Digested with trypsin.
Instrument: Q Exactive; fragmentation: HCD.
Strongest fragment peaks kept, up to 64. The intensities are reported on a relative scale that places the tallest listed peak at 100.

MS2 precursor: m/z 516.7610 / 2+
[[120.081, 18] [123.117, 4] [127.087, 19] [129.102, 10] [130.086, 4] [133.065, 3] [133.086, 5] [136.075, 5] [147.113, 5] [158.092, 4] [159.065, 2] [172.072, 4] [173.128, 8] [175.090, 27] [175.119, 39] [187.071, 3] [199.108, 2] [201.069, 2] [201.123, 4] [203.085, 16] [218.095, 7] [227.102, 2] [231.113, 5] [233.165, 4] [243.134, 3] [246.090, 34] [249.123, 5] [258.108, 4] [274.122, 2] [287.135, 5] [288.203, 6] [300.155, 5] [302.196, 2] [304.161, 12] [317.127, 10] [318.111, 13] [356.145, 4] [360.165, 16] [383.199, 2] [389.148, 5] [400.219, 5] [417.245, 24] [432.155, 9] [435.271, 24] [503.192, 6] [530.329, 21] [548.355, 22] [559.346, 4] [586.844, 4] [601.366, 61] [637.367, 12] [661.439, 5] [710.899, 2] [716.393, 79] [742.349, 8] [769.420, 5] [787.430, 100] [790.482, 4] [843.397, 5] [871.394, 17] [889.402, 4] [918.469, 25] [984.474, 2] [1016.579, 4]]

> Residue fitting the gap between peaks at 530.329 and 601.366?
A difference of 71.037 is observed; it matches alanine (A), residue mass 71.037.

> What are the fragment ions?
158.092 y1-NH3, 175.090 int. MA-CO, 175.119 y1, 187.071 int. AD, 203.085 int. MA, 218.095 a2, 243.134 int. LE, 246.090 b2, 258.108 int. ADA, 287.135 y2-NH3, 300.155 int. DAL, 304.161 y2, 317.127 b3, 318.111 int. MAD, 389.148 int. MADA, 400.219 y3-NH3, 417.245 y3, 432.155 b4, 503.192 b5, 530.329 y4, 601.366 y5, 716.393 y6, 769.420 y7-H2O, 787.430 y7, 918.469 y8

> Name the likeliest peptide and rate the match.
1. [Carbamyl]-AMADALLER	high

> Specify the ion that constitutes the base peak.
Peak m/z 787.430 -> y7: the last 7 residues (ADALLER), charge 1+.

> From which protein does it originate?
Serine hydroxymethyltransferase, mitochondrial (SHMT2, P34897), residues 360 to 368.

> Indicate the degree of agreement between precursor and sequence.
The mass error is +0.5 ppm, as the calculated m/z is 516.7608.

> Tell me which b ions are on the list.
b2, b3, b4 and b5.